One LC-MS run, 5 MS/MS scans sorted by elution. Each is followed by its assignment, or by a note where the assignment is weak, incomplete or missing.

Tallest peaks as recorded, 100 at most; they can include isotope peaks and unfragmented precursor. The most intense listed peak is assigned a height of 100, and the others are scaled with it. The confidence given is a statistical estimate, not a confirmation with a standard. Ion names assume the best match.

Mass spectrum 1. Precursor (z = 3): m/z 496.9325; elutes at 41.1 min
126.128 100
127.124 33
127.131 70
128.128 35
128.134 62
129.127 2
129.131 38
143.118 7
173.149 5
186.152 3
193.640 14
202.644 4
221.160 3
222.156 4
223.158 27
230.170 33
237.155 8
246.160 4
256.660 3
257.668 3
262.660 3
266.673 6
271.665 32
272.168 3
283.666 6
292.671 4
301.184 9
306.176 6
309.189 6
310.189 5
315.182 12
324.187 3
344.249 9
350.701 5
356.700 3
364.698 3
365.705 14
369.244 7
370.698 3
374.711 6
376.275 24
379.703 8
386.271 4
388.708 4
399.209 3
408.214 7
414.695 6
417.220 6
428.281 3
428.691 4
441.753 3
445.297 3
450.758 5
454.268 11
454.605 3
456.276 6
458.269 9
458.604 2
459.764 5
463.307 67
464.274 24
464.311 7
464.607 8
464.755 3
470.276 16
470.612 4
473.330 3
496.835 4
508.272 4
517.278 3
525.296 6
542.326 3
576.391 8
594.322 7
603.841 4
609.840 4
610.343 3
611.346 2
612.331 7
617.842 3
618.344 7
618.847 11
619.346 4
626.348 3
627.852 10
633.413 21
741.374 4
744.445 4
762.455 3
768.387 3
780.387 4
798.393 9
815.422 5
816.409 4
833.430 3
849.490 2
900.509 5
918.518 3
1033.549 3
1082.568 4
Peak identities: 376.275 y1 | 463.307 y2 | 576.391 y3 | 633.413 y4 | 762.455 y5 | 849.490 y6 | 386.271 b1 | 193.640 b1^2+ | 237.155 b2^2+ | 428.691 b5^2+ | 445.297 y2-H2O | 744.445 y5-H2O | 456.276 b2-NH3 | 542.326 b3-H3PO4 | 271.665 b3-H3PO4^2+ | 315.182 b4-H3PO4^2+ | 379.703 b5-H3PO4^2+ | 815.422 b6-H3PO4 | 408.214 b6-H3PO4^2+ | 464.755 b7-H3PO4^2+ | 508.272 b8-H3PO4^2+ | 464.274 precursor-H3PO4^3+ | 230.170 tag ion | 126.128 tag reporter | 127.124 tag reporter | 127.131 tag reporter | 128.128 tag reporter | 128.134 tag reporter | 129.127 tag reporter | 129.131 tag reporter | 272.168 b3-H3PO4^2+ 13C | 464.311 y2 13C | 464.607 precursor-H3PO4^3+ 13C
Plausible peptides:
1. [TMT6plex]-RSS[Phospho]SEGLSK[TMT6plex]: 85%
2. [TMT6plex]-RSSS[Phospho]EGLSK[TMT6plex]: 15%
Too few site-determining ions to place the modification firmly.

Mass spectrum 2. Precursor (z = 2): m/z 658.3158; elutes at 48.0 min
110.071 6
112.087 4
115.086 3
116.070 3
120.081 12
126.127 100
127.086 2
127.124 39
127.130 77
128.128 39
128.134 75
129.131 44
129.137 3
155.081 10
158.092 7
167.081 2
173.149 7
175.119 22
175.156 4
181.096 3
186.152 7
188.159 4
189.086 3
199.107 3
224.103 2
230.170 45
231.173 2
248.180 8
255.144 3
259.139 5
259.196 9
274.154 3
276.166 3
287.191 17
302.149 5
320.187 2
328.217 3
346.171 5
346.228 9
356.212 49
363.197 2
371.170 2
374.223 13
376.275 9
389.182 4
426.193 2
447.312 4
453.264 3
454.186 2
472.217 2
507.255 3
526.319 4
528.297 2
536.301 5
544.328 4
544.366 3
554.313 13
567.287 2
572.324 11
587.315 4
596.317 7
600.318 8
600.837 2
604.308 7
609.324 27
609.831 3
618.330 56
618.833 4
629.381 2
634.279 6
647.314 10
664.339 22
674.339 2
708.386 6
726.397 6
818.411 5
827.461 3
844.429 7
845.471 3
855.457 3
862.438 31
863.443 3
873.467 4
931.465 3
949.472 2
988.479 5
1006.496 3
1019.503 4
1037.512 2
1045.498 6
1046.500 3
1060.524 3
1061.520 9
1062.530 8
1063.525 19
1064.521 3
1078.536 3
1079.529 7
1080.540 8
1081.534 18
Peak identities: 175.119 y1 | 276.166 y2 | 363.197 y3 | 567.287 y5 | 664.339 y6 | 862.438 y8 | 287.191 b1 | 454.186 b2 | 158.092 y1-NH3 | 259.139 y2-NH3 | 346.171 y3-NH3 | 647.314 y6-NH3 | 844.429 y8-H2O | 931.465 y9-H3PO4 | 356.212 b2-H3PO4 | 453.264 b3-H3PO4 | 554.313 b4-H3PO4 | 634.279 b4-H2O | 708.386 b6-H3PO4 | 855.457 b7-H3PO4 | 259.196 a1 | 426.193 a2 | 609.324 precursor-H3PO4^2+ | 302.149 internal-PGF | 389.182 internal-PGFS | 112.087 R-NH3 immonium | 120.081 F immonium | 230.170 tag ion | 126.127 tag reporter | 127.124 tag reporter | 127.130 tag reporter | 128.128 tag reporter | 128.134 tag reporter | 129.131 tag reporter | 129.137 tag reporter | 231.173 tag ion 13C | 609.831 precursor-H3PO4^2+ 13C | 863.443 y8 13C
Plausible peptides:
1. [TMT6plex]-GS[Phospho]PTPGFSTR: 99%

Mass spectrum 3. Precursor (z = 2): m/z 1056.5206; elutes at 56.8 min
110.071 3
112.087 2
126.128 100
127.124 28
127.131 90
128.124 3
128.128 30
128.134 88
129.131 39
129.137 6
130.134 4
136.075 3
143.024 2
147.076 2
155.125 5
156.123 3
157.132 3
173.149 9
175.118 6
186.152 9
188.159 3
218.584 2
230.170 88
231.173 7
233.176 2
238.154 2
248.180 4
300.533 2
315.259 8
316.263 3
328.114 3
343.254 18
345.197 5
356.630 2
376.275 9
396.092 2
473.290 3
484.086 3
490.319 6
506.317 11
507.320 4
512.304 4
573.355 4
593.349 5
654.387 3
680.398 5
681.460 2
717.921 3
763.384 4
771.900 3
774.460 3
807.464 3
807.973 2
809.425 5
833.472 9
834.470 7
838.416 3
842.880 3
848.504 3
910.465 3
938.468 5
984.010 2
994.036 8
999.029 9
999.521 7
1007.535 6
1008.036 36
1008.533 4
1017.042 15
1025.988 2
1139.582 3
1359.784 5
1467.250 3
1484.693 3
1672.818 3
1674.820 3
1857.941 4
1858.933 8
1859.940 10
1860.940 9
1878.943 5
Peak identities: 376.275 y1 | 490.319 y2 | 343.254 b1 | 506.317 b2 | 593.349 b3 | 809.425 b5 | 938.468 b6 | 473.290 y2-NH3 | 573.355 y3-H3PO4 | 833.472 y5-H3PO4 | 315.259 a1 | 910.465 a6 | 1007.535 precursor-H3PO4^2+ | 112.087 R-NH3 immonium | 136.075 Y immonium | 230.170 tag ion | 126.128 tag reporter | 127.124 tag reporter | 127.131 tag reporter | 128.124 tag reporter | 128.128 tag reporter | 128.134 tag reporter | 129.131 tag reporter | 129.137 tag reporter | 130.134 tag reporter | 231.173 tag ion 13C | 316.263 a1 13C | 507.320 b2 13C | 834.470 y5-H3PO4 13C
Plausible peptides:
1. [TMT6plex]-LYSSEESRPYT[Phospho]NK[TMT6plex]: 90%
2. [TMT6plex]-LYSSEES[Phospho]RPYTNK[TMT6plex]: 10%
Too few site-determining ions to place the modification firmly.

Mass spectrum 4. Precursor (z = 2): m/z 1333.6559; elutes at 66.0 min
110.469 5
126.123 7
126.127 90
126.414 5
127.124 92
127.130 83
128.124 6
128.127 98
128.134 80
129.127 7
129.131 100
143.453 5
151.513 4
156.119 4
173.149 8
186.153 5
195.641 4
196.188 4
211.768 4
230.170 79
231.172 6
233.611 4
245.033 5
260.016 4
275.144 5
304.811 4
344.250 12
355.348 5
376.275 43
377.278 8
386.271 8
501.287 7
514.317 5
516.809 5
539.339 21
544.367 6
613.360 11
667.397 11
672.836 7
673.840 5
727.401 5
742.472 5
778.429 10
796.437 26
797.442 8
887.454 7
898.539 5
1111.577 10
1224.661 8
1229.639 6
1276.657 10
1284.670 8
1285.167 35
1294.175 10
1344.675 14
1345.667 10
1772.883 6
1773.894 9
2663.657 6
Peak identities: 376.275 y1 | 539.339 y2 | 667.397 y3 | 796.437 y4 | 1111.577 y7 | 1224.661 y8 | 386.271 b1 | 778.429 y4-H2O | 613.360 b4-H3PO4 | 727.401 b5-H3PO4 | 1229.639 b11-H3PO4 | 1344.675 b12-H3PO4 | 672.836 b12-H3PO4^2+ | 1772.883 b16-H3PO4 | 1284.670 precursor-H3PO4^2+ | 230.170 tag ion | 126.123 tag reporter | 126.127 tag reporter | 127.124 tag reporter | 127.130 tag reporter | 128.124 tag reporter | 128.127 tag reporter | 128.134 tag reporter | 129.127 tag reporter | 129.131 tag reporter | 231.172 tag ion 13C | 377.278 y1 13C | 797.442 y4 13C | 1345.667 b12-H3PO4 13C | 1773.894 b16-H3PO4 13C
Plausible peptides:
1. [TMT6plex]-RTGS[Phospho]NISGASSDISLDEQYK[TMT6plex]: 45%
2. [TMT6plex]-RT[Phospho]GSNISGASSDISLDEQYK[TMT6plex]: 20%
3. [TMT6plex]-RTGSNISGASS[Phospho]DISLDEQYK[TMT6plex]: 15%
4. [TMT6plex]-RTGSNIS[Phospho]GASSDISLDEQYK[TMT6plex]: 10%
Too few site-determining ions to place the modification firmly.

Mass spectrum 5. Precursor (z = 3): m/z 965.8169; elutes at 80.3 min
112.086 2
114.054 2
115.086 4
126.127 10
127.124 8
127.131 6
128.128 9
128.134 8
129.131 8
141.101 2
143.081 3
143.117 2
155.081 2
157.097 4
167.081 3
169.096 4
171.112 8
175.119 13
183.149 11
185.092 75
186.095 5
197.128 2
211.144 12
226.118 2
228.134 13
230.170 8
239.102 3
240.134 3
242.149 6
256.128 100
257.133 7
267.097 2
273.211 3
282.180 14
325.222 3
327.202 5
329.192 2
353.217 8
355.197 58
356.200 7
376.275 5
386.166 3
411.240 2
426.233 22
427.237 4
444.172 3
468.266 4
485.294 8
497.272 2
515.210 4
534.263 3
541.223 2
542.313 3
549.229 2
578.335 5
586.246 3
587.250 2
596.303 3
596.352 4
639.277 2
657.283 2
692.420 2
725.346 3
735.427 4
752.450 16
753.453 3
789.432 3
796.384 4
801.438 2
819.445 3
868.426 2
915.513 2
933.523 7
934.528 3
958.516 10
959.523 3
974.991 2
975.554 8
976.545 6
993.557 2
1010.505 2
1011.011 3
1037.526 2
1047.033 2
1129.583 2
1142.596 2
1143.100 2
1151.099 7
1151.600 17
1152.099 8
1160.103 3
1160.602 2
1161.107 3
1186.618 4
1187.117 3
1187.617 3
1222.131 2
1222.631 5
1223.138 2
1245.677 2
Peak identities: 175.119 y1 | 485.294 y4 | 752.450 y7 | 114.054 b1 | 185.092 b2 | 256.128 b3 | 355.197 b4 | 426.233 b5 | 497.272 b6 | 468.266 y4-NH3 | 735.427 y7-NH3 | 411.240 y8-H3PO4^2+ | 975.554 y10-H3PO4 | 974.991 y21-H3PO4^2+ | 1010.505 y22-H3PO4^2+ | 1151.099 y25-H3PO4^2+ | 1186.618 y26-H3PO4^2+ | 1222.131 y27-H3PO4^2+ | 167.081 b2-H2O | 157.097 a2 | 228.134 a3 | 327.202 a4 | 115.086 internal-AA-CO | 141.101 internal-AP-CO | 143.081 internal-AA | 143.117 internal-AV-CO | 155.081 internal-PG | 169.096 internal-AP | 171.112 internal-AV | 183.149 internal-PL-CO | 197.128 internal-VP | 211.144 internal-PL | 240.134 internal-AAP | 242.149 internal-AAV | 282.180 internal-APL | 353.217 internal-AAPL | 578.335 internal-PGLPGR | 112.086 R-NH3 immonium | 126.127 tag reporter | 127.124 tag reporter | 127.131 tag reporter | 128.128 tag reporter | 128.134 tag reporter | 129.131 tag reporter | 186.095 b2 13C | 257.133 b3 13C | 356.200 b4 13C | 427.237 b5 13C | 753.453 y7 13C | 1011.011 y22-H3PO4^2+ 13C | 1151.600 y25-H3PO4^2+ 13C | 1152.099 y25-H3PO4^2+ 13C2 | 1187.117 y26-H3PO4^2+ 13C | 1187.617 y26-H3PO4^2+ 13C2 | 1222.631 y27-H3PO4^2+ 13C | 1223.138 y27-H3PO4^2+ 13C2
Plausible peptides:
1. [Acetyl]-AAAVAAPLAAGGEEAAATTSVPGS[Phospho]PGLPGRR: 40%
2. [Acetyl]-AAAVAAPLAAGGEEAAATTS[Phospho]VPGSPGLPGRR: 20%
3. [Acetyl]-AAAVAAPLAAGGEEAAATT[Phospho]SVPGSPGLPGRR: 15%
4. [Acetyl]-AAAVAAPLAAGGEEAAAT[Phospho]TSVPGSPGLPGRR: 15%
Too few site-determining ions to place the modification firmly.

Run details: Sample origin: Homo sapiens. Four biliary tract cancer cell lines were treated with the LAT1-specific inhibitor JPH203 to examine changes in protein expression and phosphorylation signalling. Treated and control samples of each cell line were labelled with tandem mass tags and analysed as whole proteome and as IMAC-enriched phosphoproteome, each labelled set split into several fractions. Recorded for this sample: strain: HuCCT1; material: biliary tract cancer cells; extract: IMAC phosphopeptide enrichment. The peptides come from proteins digested with trypsin. The measurements were made on Q Exactive.